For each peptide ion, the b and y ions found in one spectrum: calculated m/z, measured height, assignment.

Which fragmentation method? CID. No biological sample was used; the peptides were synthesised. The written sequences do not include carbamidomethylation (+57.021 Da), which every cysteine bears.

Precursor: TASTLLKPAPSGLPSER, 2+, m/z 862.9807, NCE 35
260.12,0.001[b_3] 304.16,0.002[y_2] 361.17,0.001[b_4] 391.19,0.003[y_3] 421.72,0.012[y_8(2+)]
442.27,0.002[b_9(2+)] 457.24,0.008[y_9(2+)] 474.26,0.021[b_5] 488.25,0.030[y_4] 505.77,0.006[y_10(2+)]
534.31,0.013[b_11(2+)] 569.81,0.104[y_11(2+)] 587.34,0.039[b_6] 601.33,0.006[y_5] 619.36,0.004[b_13(2+)]
626.36,0.017[y_12(2+)] 658.35,0.013[y_6] 682.90,0.009[y_13(2+)] 711.40,0.007[b_15(2+)] 715.43,0.021[b_7]
733.42,0.017[y_14(2+)] 745.38,0.010[y_7] 776.94,0.027[y_15(2+)] 812.46,0.015[y_16(2+)] 812.49,0.015[b_8]
842.44,0.083[y_8] 883.52,0.013[b_9] 913.47,0.022[y_9] 980.58,0.006[b_10] 1010.53,1.000[y_10]
1067.61,0.004[b_11] 1124.63,0.002[b_12] 1138.62,0.168[y_11] 1237.72,0.018[b_13] 1251.71,0.072[y_12]
1334.77,0.002[b_14] 1364.79,0.010[y_13] 1421.80,0.001[b_15] 1465.84,0.001[y_14] 1550.84,0.014[b_16]
1552.87,0.003[y_15]

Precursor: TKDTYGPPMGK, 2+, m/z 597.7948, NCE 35
204.13,0.044[y_2] 230.15,0.153[b_2] 265.14,0.002[y_5(2+)] 335.17,0.020[y_3] 345.18,0.131[b_3]
375.19,0.005[y_7(2+)] 430.71,0.006[b_8(2+)] 432.23,0.033[y_4] 446.22,0.071[b_4] 483.22,0.017[y_9(2+)]
496.23,0.014[b_9(2+)] 529.28,0.258[y_5] 547.27,0.155[y_10(2+)] 586.30,0.495[y_6] 609.29,0.144[b_5]
666.31,0.132[b_6] 749.37,0.264[y_7] 763.36,0.031[b_7] 850.41,0.302[y_8] 860.41,0.018[b_8]
965.44,1.000[y_9] 991.46,0.100[b_9] 1048.48,0.049[b_10]

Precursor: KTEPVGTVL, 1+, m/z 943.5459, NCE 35
332.22,0.001[y_3] 359.19,0.024[b_3] 389.24,0.009[y_4] 456.25,0.062[b_4] 488.31,0.032[y_5]
555.31,0.137[b_5] 585.36,0.739[y_6] 612.34,0.068[b_6] 713.38,0.198[b_7] 714.40,0.099[y_7]
812.45,1.000[b_8] 815.45,0.043[y_8]

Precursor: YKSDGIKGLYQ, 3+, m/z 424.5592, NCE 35
147.08,0.065[y_1] 190.10,0.001[b_3(2+)] 247.62,0.012[b_4(2+)] 276.13,0.003[b_5(2+)] 292.17,0.015[b_2]
304.67,0.001[y_5(2+)] 310.14,0.034[y_2] 332.67,0.011[b_6(2+)] 379.20,0.004[b_3] 389.73,0.007[y_7(2+)]
396.72,0.038[b_7(2+)] 447.24,0.001[y_8(2+)] 480.25,0.006[y_4] 481.77,0.135[b_9(2+)] 490.76,0.005[y_9(2+)]
494.22,0.006[b_4] 551.25,0.008[b_5] 554.80,0.038[y_10(2+)] 563.30,1.000[b_10(2+)] 608.34,0.013[y_5]
664.33,0.026[b_6] 721.42,0.001[y_6] 778.45,0.003[y_7] 792.43,0.001[b_7] 849.45,0.001[b_8]
962.53,0.002[b_9] 980.50,0.001[y_9]

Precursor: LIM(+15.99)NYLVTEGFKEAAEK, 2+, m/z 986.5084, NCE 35
347.19,0.051[y_3] 374.21,0.076[b_3] 418.23,0.102[y_4] 440.23,0.323[y_8(2+)] 488.25,0.075[b_4]
547.27,0.145[y_5] 555.28,0.048[y_10(2+)] 651.32,0.237[b_5] 661.35,0.045[y_12(2+)] 675.37,0.203[y_6]
713.38,0.103[b_12(2+)] 764.40,0.166[b_6] 777.90,0.117[b_13(2+)] 799.91,0.328[y_14(2+)] 813.42,0.074[b_14(2+)]
822.44,0.410[y_7] 863.47,0.241[b_7] 873.42,0.567[y_15(2+)] 879.46,0.722[y_8] 913.46,0.106[b_16(2+)]
929.97,0.082[y_16(2+)] 964.52,1.000[b_8] 1008.50,0.176[y_9] 1093.56,0.154[b_9] 1109.55,0.834[y_10]
1150.58,0.061[b_10] 1208.62,0.765[y_11] 1297.65,0.079[b_11] 1321.70,0.436[y_12] 1425.74,0.013[b_12]
1484.76,0.101[y_13] 1554.79,0.099[b_13] 1598.81,0.127[y_14] 1625.82,0.028[b_14] 1696.86,0.035[b_15]
1745.84,0.033[y_15] 1825.90,0.054[b_16] 1858.93,0.022[y_16]

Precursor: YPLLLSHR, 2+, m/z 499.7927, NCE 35
175.12,0.057[y_1] 256.65,0.004[y_4(2+)] 261.12,0.166[b_2] 312.18,0.054[y_2] 313.19,0.015[y_5(2+)]
369.73,0.147[y_6(2+)] 374.21,0.186[b_3] 399.21,0.368[y_3] 412.74,0.003[b_7(2+)] 418.26,1.000[y_7(2+)]
487.29,0.199[b_4] 512.29,0.666[y_4] 600.38,0.104[b_5] 625.38,0.487[y_5] 687.41,0.013[b_6]
738.46,0.535[y_6] 824.47,0.060[b_7] 835.51,0.060[y_7]

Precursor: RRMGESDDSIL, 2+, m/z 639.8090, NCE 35
245.19,0.005[y_2] 313.21,0.013[b_2] 315.66,0.036[b_5(2+)] 332.22,0.004[y_3] 359.18,0.015[b_6(2+)]
416.69,0.546[b_7(2+)] 444.25,0.025[b_3] 474.20,1.000[b_8(2+)] 501.27,0.015[b_4] 517.72,0.112[b_9(2+)]
562.27,0.021[y_5] 574.26,0.295[b_10(2+)] 630.31,0.191[b_5] 649.30,0.001[y_6] 717.35,0.023[b_6]
778.35,0.001[y_7] 832.37,0.003[b_7] 835.37,0.006[y_8] 947.40,0.004[b_8] 966.41,0.005[y_9]
1034.43,0.002[b_9] 1122.51,0.005[y_10] 1147.52,0.013[b_10]

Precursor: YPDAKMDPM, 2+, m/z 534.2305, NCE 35
150.06,0.002[y_1] 247.11,0.364[y_2] 261.12,0.193[b_2] 288.14,0.001[b_5(2+)] 311.14,0.001[y_5(2+)]
362.14,0.031[y_3] 376.15,0.058[b_3] 404.17,0.014[y_7(2+)] 411.18,0.019[b_7(2+)] 447.19,0.031[b_4]
452.70,1.000[y_8(2+)] 459.70,0.287[b_8(2+)] 493.18,0.034[y_4] 575.28,0.028[b_5] 621.27,0.043[y_5]
692.31,0.075[y_6] 706.32,0.040[b_6] 807.34,0.339[y_7] 821.35,0.510[b_7] 904.39,0.128[y_8]
918.40,0.134[b_8]

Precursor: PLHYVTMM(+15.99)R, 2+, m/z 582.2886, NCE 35
175.12,0.014[y_1] 211.14,0.026[b_2] 256.14,0.007[b_4(2+)] 322.15,0.064[y_2] 327.16,0.013[y_5(2+)]
348.20,0.229[b_3] 356.19,0.019[b_6(2+)] 453.19,0.114[y_3] 477.22,0.943[y_7(2+)] 495.23,0.041[b_8(2+)]
511.27,0.141[b_4] 533.76,0.144[y_8(2+)] 554.24,1.000[y_4] 610.33,0.107[b_5] 653.31,0.233[y_5]
711.38,0.046[b_6] 816.37,0.368[y_6] 842.42,0.027[b_7] 953.43,0.107[y_7] 989.46,0.037[b_8]
1066.52,0.014[y_8]

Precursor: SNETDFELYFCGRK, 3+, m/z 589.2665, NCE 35
202.08,0.084[b_2] 260.64,0.004[y_4(2+)] 303.21,0.006[y_2] 331.12,0.041[b_3] 334.17,0.015[y_5(2+)]
360.24,0.004[y_3] 432.17,0.011[b_4] 472.24,0.034[y_7(2+)] 520.27,0.007[y_4] 536.77,0.072[y_8(2+)]
547.20,0.026[b_5] 610.30,0.154[y_9(2+)] 667.81,0.550[y_10(2+)] 694.27,0.005[b_6] 718.34,0.598[y_11(2+)]
782.86,1.000[y_12(2+)] 810.34,0.011[b_13(2+)] 823.31,0.011[b_7] 839.88,0.039[y_13(2+)] 936.39,0.005[b_8]
943.48,0.002[y_7] 1099.46,0.001[b_9]

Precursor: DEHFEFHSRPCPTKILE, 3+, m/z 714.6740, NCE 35
245.08,0.096[b_2] 261.14,0.168[y_2] 265.11,0.010[b_4(2+)] 302.19,0.018[y_5(2+)] 374.23,0.145[y_3]
382.14,0.159[b_3] 403.16,0.019[b_6(2+)] 471.69,0.094[b_7(2+)] 479.26,0.020[y_8(2+)] 502.32,0.102[y_4]
515.21,0.079[b_8(2+)] 529.20,0.161[b_4] 557.31,0.109[y_9(2+)] 593.26,0.265[b_9(2+)] 603.37,0.090[y_5]
641.78,0.667[b_10(2+)] 658.25,0.267[b_5] 669.35,0.249[y_11(2+)] 700.42,0.151[y_6] 721.80,0.030[b_11(2+)]
742.89,0.269[y_12(2+)] 770.33,0.018[b_12(2+)] 805.32,0.118[b_6] 807.41,0.464[y_13(2+)] 860.45,0.061[y_7]
880.94,1.000[y_14(2+)] 884.90,0.323[b_14(2+)] 941.44,0.294[b_15(2+)] 942.37,0.131[b_7] 949.47,0.126[y_15(2+)]
957.51,0.129[y_8] 997.98,0.302[b_16(2+)] 1029.41,0.018[b_8] 1113.61,0.051[y_9] 1185.51,0.058[b_9]
1200.64,0.015[y_10] 1282.56,0.010[b_10] 1337.70,0.003[y_11] 1442.59,0.007[b_11]